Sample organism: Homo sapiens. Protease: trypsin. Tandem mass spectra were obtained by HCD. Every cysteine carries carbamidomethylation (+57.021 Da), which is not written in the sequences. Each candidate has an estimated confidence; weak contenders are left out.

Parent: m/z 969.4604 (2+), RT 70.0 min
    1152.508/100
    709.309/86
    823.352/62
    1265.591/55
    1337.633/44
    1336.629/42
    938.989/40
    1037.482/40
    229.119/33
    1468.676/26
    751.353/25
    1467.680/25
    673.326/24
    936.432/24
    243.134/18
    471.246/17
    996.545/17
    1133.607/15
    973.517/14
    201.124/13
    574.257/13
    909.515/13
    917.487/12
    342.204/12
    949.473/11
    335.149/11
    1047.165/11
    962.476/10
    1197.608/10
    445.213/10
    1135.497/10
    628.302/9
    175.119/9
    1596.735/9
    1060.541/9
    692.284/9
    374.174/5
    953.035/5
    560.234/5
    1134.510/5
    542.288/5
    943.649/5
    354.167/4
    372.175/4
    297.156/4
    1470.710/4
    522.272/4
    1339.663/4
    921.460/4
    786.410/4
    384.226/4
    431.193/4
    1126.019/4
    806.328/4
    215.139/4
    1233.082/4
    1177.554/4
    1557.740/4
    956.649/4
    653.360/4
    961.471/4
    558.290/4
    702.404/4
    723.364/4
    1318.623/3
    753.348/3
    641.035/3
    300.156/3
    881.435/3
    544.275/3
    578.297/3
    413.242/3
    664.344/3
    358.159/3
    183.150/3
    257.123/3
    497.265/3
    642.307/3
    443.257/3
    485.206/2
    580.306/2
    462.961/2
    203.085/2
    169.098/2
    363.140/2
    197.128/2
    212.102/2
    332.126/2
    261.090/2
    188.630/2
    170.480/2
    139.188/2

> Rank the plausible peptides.
VELEMAIDTLNPNYCR
Assignment confidence: 99%

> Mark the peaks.
175.119 (y1); 197.128 (int TL-H2O); 201.124 (a2); 203.085 (int MA); 212.102 (int NP); 215.139 (int TL); 229.119 (b2); 243.134 (int EL); 261.090 (int EM); 300.156 (int AID); 332.126 (int EMA); 335.149 (y2); 342.204 (b3); 354.167 (int ELE-H2O); 372.175 (int ELE); 374.174 (int LEM); 431.193 (int MAID); 445.213 (int LEMA); 471.246 (b4); 673.326 (b6); 692.284 (y5-NH3); 709.309 (y5); 786.410 (b7); 806.328 (y6-NH3); 823.352 (y6); 936.432 (y7); 1037.482 (y8); 1134.510 (y9-H2O); 1135.497 (y9-NH3); 1152.508 (y9); 1265.591 (y10); 1318.623 (y11-H2O); 1336.629 (y11); 1337.633 (y11 isotope); 1467.680 (y12); 1468.676 (y12 isotope); 1596.735 (y13)